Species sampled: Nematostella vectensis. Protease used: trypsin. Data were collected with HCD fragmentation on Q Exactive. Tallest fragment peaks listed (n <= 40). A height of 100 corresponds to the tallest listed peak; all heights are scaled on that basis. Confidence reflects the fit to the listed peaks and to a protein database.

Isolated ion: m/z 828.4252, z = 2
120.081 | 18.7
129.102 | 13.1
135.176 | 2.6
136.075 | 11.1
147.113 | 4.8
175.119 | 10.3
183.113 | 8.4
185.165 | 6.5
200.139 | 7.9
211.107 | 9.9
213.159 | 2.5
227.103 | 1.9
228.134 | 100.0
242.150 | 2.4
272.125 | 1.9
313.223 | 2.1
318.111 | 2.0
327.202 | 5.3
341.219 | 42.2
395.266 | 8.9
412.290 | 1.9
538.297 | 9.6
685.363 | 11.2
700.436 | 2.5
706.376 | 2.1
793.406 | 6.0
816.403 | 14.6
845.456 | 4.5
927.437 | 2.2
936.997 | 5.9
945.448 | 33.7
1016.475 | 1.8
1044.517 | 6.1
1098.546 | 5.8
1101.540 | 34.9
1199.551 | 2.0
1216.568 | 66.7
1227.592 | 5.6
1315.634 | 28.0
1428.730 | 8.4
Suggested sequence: LNLVDGVEMFSYLR
How sure: 0.99
Modifications: none | Elemental formula: C75H118N18O22S | Calculated mass: 1654.8389 Da | Mass error: -1.8 ppm | Matched intensity: 84% | Bond coverage: 10 of 13 | Cleavage: one end was not made by the enzyme | Stretches of unproven order: L1-N2, S11-L13
Fragment assignments:
120.081 | 18.7 (imm F)
129.102 | 13.1 (unknown)
135.176 | 2.6 (unknown)
136.075 | 11.1 (imm Y)
147.113 | 4.8 (unknown)
175.119 | 10.3 (y1)
183.113 | 8.4 (unknown)
185.165 | 6.5 (LV-28 internal)
200.139 | 7.9 (a2)
211.107 | 9.9 (b2-17)
213.159 | 2.5 (LV internal)
227.103 | 1.9 (unknown)
228.134 | 100.0 (b2)
242.150 | 2.4 (unknown)
272.125 | 1.9 (VDG internal)
313.223 | 2.1 (a3)
318.111 | 2.0 (unknown)
327.202 | 5.3 (NLV internal)
341.219 | 42.2 (b3)
395.266 | 8.9 (unknown)
412.290 | 1.9 (unknown)
538.297 | 9.6 (y4)
685.363 | 11.2 (y5)
700.436 | 2.5 (unknown)
706.376 | 2.1 (unknown)
793.406 | 6.0 (unknown)
816.403 | 14.6 (y6)
845.456 | 4.5 (unknown)
927.437 | 2.2 (y7-18)
936.997 | 5.9 (unknown)
945.448 | 33.7 (y7)
1016.475 | 1.8 (unknown)
1044.517 | 6.1 (y8)
1098.546 | 5.8 (unknown)
1101.540 | 34.9 (y9)
1199.551 | 2.0 (y10-17)
1216.568 | 66.7 (y10)
1227.592 | 5.6 (unknown)
1315.634 | 28.0 (y11)
1428.730 | 8.4 (y12)